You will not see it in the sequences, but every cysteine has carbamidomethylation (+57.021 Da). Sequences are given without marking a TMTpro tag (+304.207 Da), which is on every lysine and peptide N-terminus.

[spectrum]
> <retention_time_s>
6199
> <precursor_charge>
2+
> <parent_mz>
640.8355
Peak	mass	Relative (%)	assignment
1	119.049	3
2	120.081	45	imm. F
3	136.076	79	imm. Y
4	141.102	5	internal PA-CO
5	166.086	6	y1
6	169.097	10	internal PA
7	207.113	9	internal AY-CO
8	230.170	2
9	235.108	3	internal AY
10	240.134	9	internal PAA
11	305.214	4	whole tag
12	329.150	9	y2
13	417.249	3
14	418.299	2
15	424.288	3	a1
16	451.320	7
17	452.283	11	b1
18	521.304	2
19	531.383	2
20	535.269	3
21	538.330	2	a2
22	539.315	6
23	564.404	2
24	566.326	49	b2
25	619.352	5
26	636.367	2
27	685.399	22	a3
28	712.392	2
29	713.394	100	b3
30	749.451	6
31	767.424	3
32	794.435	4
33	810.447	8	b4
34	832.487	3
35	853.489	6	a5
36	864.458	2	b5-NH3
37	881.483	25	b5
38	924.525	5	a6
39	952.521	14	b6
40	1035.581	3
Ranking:
1. FNFPAAYF | 0.99
PTMs: only the fixed ones | Chemical formula: C59[13C]7H86N10[15N]2O14 | Protein: Kinase suppressor of ras 1 (Ksr1, A0A8I6AAT0) | Protein positions: 473-480 | Taxon: Rattus norvegicus | Specificity: one end was not made by the enzyme | Residues whose order the peaks leave open: none

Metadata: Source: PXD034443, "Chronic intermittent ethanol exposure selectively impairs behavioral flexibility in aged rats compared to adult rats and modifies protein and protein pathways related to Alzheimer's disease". Taxonomy: Rattus norvegicus. Sample conditions: material: hippocampus; time: aged (70 weeks old at start); tmt mix: ethanol gavage and water gavage rats; fraction: 5. Peptides were produced with trypsin as the protease. Source instrument: Q Exactive HF.